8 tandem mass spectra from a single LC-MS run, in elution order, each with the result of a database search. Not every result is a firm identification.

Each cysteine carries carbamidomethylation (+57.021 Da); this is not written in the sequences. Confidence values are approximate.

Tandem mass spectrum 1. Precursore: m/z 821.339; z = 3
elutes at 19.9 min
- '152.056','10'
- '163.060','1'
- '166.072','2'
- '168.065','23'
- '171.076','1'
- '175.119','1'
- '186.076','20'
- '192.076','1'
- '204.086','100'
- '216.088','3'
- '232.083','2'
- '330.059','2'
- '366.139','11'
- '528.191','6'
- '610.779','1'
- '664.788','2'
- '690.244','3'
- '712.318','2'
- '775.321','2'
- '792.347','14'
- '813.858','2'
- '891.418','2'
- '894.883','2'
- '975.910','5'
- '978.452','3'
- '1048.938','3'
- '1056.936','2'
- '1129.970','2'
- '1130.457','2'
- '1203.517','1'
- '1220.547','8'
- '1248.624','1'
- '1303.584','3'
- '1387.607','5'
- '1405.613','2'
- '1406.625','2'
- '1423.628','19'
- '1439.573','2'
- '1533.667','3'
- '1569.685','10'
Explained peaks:
- HexNAc-2H2O oxonium, 168.065
- y1, 175.119
- HexNAc-H2O oxonium, 186.076
- HexNAc oxonium, 204.086
- HexHexNAc oxonium, 366.139
- Hex2HexNAc oxonium, 528.191
- Y0++, 610.779
- Y1++, 712.318
- y6-NH3, 775.321
- y6, 792.347
- Y2++, 813.858
- y7, 891.418
- Y3++, 894.883
- Y4++, 975.910
- y8, 978.452
- Y5++, 1056.936
- Y0, 1220.547
- Y1, 1423.628
- Y1+Fuc, 1569.685
Proposed sequence: N[Glycan:HexNAc3Hex3Fuc1]QSVPLSCCR
Estimated confidence: 90%
Modifications: an N-glycan of composition HexNAc3Hex3Fuc1 on N1 | Intensity explained: 81% | Order not shown by the fragments: N1-Q2, P5-C9

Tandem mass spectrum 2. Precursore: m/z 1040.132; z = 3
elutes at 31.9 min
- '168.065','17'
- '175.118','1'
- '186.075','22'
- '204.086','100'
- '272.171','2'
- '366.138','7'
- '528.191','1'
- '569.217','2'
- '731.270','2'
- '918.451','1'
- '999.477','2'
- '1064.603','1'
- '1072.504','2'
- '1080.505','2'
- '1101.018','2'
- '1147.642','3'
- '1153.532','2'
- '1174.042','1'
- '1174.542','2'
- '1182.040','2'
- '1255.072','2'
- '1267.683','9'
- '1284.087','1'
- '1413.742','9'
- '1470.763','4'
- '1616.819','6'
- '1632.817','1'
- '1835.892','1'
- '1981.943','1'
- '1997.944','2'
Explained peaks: none made
Proposed sequence: none found

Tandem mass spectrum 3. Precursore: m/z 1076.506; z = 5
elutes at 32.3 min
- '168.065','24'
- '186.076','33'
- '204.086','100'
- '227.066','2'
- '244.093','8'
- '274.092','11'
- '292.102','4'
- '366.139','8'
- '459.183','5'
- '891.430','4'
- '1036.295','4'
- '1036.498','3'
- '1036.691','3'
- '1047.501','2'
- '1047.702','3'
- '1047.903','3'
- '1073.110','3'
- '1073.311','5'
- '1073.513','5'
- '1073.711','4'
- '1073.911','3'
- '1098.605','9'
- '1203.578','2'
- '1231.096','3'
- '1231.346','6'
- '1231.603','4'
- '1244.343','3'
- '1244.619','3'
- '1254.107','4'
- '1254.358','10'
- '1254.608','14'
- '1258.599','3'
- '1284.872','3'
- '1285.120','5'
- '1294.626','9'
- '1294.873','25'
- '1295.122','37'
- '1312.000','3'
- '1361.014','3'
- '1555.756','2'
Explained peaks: none made
Proposed sequence: no confident match

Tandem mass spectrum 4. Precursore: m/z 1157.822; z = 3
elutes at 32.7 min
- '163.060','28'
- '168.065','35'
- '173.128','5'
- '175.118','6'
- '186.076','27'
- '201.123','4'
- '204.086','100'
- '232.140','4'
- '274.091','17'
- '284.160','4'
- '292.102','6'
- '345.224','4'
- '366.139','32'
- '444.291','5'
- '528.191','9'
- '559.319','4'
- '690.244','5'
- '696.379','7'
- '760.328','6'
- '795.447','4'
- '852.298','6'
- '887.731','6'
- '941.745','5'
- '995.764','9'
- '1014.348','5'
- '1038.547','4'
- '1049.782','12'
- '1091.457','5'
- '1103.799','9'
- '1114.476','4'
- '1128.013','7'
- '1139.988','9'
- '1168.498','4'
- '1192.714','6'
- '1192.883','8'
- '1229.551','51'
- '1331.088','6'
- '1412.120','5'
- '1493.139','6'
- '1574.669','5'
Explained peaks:
- HexNAc-2H2O oxonium, 168.065
- a2, 173.128
- y1, 175.118
- HexNAc-H2O oxonium, 186.076
- b2, 201.123
- HexNAc oxonium, 204.086
- y2, 232.140
- b3-H2O, 284.160
- y3, 345.224
- HexHexNAc oxonium, 366.139
- y4, 444.291
- Hex2HexNAc oxonium, 528.191
- y5, 559.319
- y6, 696.379
- y7, 795.447
- Y2+++, 887.731
- Y3+++, 941.745
- Y4+++, 995.764
- y9, 1038.547
- Y5+++, 1049.782
- Y0++, 1128.013
- Y1++, 1229.551
- Y2++, 1331.088
- Y3++, 1412.120
- Y4++, 1493.139
Proposed sequence: VTTYCNETM[Oxidation]TGWVHDVLGR carrying about 1216 Da of N-glycan of unsettled composition
Estimated confidence: 90%

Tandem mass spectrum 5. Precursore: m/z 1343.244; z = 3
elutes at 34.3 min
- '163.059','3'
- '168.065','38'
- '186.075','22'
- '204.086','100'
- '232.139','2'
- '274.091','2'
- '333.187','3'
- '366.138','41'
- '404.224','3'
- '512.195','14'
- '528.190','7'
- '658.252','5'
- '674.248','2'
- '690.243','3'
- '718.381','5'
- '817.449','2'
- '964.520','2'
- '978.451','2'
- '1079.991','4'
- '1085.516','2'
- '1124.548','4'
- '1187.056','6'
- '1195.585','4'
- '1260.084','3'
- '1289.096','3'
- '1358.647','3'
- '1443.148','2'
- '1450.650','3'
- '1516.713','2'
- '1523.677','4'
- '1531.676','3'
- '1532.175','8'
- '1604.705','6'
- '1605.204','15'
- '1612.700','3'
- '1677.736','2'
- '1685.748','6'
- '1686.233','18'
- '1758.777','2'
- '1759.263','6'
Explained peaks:
- HexNAc-2H2O oxonium, 168.065
- HexNAc-H2O oxonium, 186.075
- HexNAc oxonium, 204.086
- y2, 232.139
- y3, 333.187
- HexHexNAc oxonium, 366.138
- y4, 404.224
- HexHexNAcFuc oxonium, 512.195
- Hex2HexNAc oxonium, 528.190
- y7, 718.381
- y8, 817.449
- y9, 964.520
- y18++, 978.451
- Y0++, 1085.516
- y10, 1124.548
- Y1++, 1187.056
- y11, 1195.585
- Y1+Fuc++, 1260.084
- y12, 1358.647
- Y4++, 1450.650
- y14, 1516.713
- Y5++, 1531.676
- Y5++ M+1, 1532.175
Proposed sequence: ITPNNNGTYACFVSNLATGR carrying about 1858 Da of N-glycan of unsettled composition
Estimated confidence: 90%

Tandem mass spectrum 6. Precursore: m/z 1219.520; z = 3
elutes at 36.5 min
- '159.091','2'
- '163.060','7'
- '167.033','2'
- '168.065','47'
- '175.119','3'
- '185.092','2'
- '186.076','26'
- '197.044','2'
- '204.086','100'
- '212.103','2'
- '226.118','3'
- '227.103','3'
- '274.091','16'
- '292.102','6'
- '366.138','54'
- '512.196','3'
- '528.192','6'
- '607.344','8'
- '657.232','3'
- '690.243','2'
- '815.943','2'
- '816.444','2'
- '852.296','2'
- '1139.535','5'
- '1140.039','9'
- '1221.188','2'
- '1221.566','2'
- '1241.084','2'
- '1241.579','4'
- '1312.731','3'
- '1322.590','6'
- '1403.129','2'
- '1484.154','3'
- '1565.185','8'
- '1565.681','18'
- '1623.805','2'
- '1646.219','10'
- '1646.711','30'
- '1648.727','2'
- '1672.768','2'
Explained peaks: none made
Proposed sequence: unidentified

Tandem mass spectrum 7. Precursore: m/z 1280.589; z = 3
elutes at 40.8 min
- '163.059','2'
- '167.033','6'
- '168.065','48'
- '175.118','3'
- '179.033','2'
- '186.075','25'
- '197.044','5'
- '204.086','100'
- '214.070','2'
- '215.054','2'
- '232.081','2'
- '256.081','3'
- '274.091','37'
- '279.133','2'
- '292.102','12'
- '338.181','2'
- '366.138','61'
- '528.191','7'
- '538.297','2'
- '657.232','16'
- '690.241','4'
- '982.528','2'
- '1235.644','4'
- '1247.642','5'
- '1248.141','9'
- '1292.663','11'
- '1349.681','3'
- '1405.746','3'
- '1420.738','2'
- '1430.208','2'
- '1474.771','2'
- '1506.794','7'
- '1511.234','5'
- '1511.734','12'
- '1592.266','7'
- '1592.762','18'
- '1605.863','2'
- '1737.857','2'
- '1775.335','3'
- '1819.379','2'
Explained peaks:
- HexNAc-2H2O oxonium, 168.065
- y1, 175.118
- HexNAc-H2O oxonium, 186.075
- HexNAc oxonium, 204.086
- NeuAc-H2O oxonium, 274.091
- NeuAc oxonium, 292.102
- y2, 338.181
- HexHexNAc oxonium, 366.138
- Hex2HexNAc oxonium, 528.191
- y4, 538.297
- HexHexNAcNeuAc oxonium, 657.232
- y10, 1235.644
- Y1++, 1247.642
- Y1++ M+1, 1248.141
- y11, 1292.663
- y12, 1405.746
- Y3++, 1430.208
- y13, 1506.794
- Y4++, 1511.234
- Y4++ M+1, 1511.734
- Y5++, 1592.266
- Y5++ M+1, 1592.762
- y14, 1605.863
Proposed sequence: VSVNTANVTLGPQLMEVTVYR, glycosylated (about 1549 Da of glycan, composition uncertain)
Estimated confidence: 90%

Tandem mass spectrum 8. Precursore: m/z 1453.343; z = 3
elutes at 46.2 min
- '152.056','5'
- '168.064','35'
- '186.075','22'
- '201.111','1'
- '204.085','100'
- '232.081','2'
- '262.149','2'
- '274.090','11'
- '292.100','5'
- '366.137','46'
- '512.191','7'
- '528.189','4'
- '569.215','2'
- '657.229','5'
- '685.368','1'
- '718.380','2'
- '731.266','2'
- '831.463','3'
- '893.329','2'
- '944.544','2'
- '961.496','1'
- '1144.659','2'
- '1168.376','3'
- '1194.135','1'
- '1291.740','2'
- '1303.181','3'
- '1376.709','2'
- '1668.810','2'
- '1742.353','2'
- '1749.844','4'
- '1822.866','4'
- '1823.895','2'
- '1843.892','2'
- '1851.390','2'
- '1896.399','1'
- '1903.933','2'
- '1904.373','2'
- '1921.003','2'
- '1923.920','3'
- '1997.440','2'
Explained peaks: none made
Proposed sequence: unknown

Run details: Enzyme used for proteolysis: trypsin. Fragmented by HCD.